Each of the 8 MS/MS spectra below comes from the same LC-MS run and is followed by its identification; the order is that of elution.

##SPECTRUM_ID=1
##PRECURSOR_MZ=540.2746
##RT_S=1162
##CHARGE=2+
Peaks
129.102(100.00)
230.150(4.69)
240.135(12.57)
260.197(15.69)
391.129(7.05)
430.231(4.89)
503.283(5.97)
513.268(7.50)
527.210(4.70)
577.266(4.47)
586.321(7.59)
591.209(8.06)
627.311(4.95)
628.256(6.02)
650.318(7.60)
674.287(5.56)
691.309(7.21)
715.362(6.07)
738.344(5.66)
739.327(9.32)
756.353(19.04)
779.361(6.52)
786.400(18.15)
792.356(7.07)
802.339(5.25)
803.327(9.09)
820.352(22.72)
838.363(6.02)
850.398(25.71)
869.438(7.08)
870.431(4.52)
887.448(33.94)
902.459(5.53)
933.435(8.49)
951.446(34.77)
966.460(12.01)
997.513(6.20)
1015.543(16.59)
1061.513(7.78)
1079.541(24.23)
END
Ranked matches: {"KTAEM[Oxidation]NEKL": "99%"}
Interpreted peaks:
230.150 b2
260.197 y2
391.129 int(EM[Oxidation]N)
430.231 b4
503.283 y4
513.268 b5-CH4SO
577.266 b5
586.321 y5-CH4SO
627.311 b6-CH4SO
650.318 y5
674.287 b6-NH3
691.309 b6
715.362 y6-CH4SO
756.353 b7-CH4SO
779.361 y6
786.400 y7-CH4SO
792.356 a7
802.339 b7-H2O
803.327 b7-NH3
820.352 b7
850.398 y7
887.448 y8-CH4SO
933.435 y8-H2O
951.446 y8
1079.541 precursor

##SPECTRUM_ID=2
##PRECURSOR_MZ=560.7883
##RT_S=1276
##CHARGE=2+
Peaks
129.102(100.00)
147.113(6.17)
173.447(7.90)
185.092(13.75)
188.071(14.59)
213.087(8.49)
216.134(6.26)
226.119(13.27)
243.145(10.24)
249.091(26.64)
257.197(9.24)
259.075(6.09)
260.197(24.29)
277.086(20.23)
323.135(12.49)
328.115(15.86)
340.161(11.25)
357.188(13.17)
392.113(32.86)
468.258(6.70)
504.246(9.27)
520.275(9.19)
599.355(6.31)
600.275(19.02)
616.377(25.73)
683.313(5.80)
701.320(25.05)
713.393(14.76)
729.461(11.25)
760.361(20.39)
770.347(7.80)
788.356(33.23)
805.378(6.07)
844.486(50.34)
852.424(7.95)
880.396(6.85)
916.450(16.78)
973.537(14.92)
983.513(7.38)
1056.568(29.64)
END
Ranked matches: {"M[Oxidation]EDINNKKI": "99%"}
Interpreted peaks:
213.087 b2-CH4SO
249.091 a2
259.075 b2-H2O
260.197 y2
277.086 b2
328.115 b3-CH4SO
357.188 int(NNK)
392.113 b3
599.355 y5-NH3
616.377 y5
729.461 y6
844.486 y7
973.537 y8

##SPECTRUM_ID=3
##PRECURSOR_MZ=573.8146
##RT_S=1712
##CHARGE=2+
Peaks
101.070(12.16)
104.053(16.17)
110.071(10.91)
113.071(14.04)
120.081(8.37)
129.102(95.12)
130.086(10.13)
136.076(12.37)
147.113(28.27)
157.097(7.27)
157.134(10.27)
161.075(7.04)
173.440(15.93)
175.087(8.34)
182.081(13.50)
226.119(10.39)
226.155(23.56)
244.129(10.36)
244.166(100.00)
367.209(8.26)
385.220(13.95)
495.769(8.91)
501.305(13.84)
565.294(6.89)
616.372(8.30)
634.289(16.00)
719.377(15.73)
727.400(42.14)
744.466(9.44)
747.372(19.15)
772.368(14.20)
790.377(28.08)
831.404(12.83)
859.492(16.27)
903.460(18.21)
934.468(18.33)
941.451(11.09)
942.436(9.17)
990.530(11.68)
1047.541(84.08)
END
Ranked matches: {"GVMDKSTAIPK": "99%"}
Interpreted peaks:
104.053 imm(M)
129.102 a2
130.086 y1-NH3
147.113 y1
157.097 b2
226.155 y2-H2O
244.129 int(DK)
244.166 y2
495.769 y9++
616.372 y6
744.466 y7
772.368 b8-H2O
790.377 b8
859.492 y8
903.460 b9
990.530 y9

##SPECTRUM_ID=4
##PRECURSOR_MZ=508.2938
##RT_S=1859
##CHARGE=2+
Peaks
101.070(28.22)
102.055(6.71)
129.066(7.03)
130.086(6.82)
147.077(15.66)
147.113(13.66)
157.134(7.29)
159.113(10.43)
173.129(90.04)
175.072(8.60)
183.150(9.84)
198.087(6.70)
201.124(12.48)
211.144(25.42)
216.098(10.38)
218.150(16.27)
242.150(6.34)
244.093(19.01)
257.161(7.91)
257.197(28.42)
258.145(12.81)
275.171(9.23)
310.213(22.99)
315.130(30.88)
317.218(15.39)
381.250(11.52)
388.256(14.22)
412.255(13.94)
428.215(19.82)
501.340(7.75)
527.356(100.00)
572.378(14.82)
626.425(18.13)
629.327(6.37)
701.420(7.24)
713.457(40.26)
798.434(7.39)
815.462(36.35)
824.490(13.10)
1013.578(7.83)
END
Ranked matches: {"TVNEALIQK": "99%"}
Interpreted peaks:
101.070 imm(Q)
102.055 imm(E)
130.086 y1-NH3
147.113 y1
173.129 a2
201.124 b2
257.161 y2-H2O
258.145 y2-NH3
275.171 y2
315.130 int(NEA)
388.256 y3
428.215 int(NEAL)
501.340 y4
572.378 y5
701.420 y6
798.434 y7-NH3
815.462 y7

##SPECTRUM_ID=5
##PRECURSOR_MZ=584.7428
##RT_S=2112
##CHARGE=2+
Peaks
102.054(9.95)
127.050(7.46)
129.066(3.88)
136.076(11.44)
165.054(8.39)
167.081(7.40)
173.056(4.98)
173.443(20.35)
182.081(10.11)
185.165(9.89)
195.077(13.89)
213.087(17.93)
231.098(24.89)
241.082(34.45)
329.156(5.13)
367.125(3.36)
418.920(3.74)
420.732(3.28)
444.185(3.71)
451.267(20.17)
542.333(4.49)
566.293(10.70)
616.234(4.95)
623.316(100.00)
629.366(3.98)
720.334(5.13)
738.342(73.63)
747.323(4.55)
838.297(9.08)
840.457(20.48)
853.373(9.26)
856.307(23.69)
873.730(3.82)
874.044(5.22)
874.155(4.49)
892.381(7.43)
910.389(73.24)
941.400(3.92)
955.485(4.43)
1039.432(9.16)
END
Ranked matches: {"EEGDDGDRLY": "99%"}
Interpreted peaks:
102.054 a1
136.076 imm(Y)
173.056 int(GD)
182.081 y1
231.098 a2
241.082 b2-H2O
329.156 int(GDR)
444.185 int(DGDR)
451.267 y3
566.293 y4
623.316 y5
720.334 y6-H2O
738.342 y6
853.373 y7
856.307 b8-H2O
892.381 y8-H2O
910.389 y8
1039.432 y9

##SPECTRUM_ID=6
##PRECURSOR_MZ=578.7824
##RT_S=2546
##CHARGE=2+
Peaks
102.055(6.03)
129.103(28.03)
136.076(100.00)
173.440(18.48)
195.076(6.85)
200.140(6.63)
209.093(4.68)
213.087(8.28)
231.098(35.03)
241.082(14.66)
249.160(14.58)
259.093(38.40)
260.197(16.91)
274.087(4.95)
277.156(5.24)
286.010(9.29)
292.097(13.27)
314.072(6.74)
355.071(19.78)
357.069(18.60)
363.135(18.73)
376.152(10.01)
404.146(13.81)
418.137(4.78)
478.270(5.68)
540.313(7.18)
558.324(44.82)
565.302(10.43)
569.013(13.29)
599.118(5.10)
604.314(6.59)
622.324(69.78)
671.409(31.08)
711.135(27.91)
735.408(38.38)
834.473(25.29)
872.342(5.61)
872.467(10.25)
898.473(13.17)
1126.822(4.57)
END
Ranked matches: {"EEYLGSM[Oxidation]AKI": "99%"}
Interpreted peaks:
102.055 a1
136.076 imm(Y)
200.140 int(AK)
231.098 a2
241.082 b2-H2O
249.160 int(YL-CO)
259.093 b2
260.197 y2
274.087 int(GSM[Oxidation]-H2O)
277.156 int(YL)
292.097 int(GSM[Oxidation])
363.135 int(GSM[Oxidation]A)
404.146 b3-H2O
478.270 y4
558.324 y6-CH4SO
565.302 y5
604.314 y6-H2O
622.324 y6
671.409 y7-CH4SO
735.408 y7
834.473 y8-CH4SO
898.473 y8

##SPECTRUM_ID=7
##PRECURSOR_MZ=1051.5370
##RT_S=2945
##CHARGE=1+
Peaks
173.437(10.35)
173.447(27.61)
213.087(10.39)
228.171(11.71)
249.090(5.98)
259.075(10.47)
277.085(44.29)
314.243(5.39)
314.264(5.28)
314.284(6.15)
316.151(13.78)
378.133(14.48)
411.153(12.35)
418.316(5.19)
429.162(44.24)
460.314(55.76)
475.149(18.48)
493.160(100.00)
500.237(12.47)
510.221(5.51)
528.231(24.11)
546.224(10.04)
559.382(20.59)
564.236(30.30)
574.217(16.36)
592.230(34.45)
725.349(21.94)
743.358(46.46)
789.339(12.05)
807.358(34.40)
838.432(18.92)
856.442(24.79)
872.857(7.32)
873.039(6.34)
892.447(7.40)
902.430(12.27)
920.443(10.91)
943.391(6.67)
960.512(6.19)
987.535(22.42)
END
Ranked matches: {"M[Oxidation]ETDVKSLI": "99%"}
Interpreted peaks:
213.087 b2-CH4SO
228.171 int(VK)
249.090 a2
277.085 b2
316.151 int(TDV)
378.133 b3
429.162 b4-CH4SO
460.314 y4
475.149 b4-H2O
493.160 b4
528.231 b5-CH4SO
559.382 y5
564.236 a5
574.217 b5-H2O
592.230 b5
743.358 b7-CH4SO
789.339 b7-H2O
807.358 b7
856.442 b8-CH4SO
892.447 a8
902.430 b8-H2O
920.443 b8
987.535 precursor-CH4SO

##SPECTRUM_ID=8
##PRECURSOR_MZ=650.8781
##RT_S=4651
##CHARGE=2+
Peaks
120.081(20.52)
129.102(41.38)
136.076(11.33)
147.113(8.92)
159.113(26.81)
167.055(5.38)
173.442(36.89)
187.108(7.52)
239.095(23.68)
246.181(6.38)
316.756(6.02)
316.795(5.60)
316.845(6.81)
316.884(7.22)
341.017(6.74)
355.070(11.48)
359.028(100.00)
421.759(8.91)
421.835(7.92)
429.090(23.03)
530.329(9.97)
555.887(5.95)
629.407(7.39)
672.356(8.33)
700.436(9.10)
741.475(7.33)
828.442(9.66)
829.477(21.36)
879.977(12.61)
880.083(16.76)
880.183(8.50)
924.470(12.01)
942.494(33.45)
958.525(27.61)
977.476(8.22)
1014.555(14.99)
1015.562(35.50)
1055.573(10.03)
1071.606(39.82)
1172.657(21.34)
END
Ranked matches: {"KTLEEAVGNIVK": "99%"}
Interpreted peaks:
129.102 y1-H2O
147.113 y1
246.181 y2
530.329 y5
672.356 b6
700.436 y7
828.442 b8
829.477 y8
924.470 b9-H2O
942.494 b9
958.525 y9
1055.573 b10
1071.606 y10
1172.657 y11

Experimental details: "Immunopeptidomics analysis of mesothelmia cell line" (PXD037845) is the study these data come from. Sample source (organism): Homo sapiens. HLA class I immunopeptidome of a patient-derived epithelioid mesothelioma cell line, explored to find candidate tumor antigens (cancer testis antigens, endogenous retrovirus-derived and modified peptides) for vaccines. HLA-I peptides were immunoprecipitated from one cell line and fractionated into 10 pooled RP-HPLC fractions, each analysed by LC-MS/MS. Enzyme: none (no digestion step). Data acquired on Orbitrap Fusion.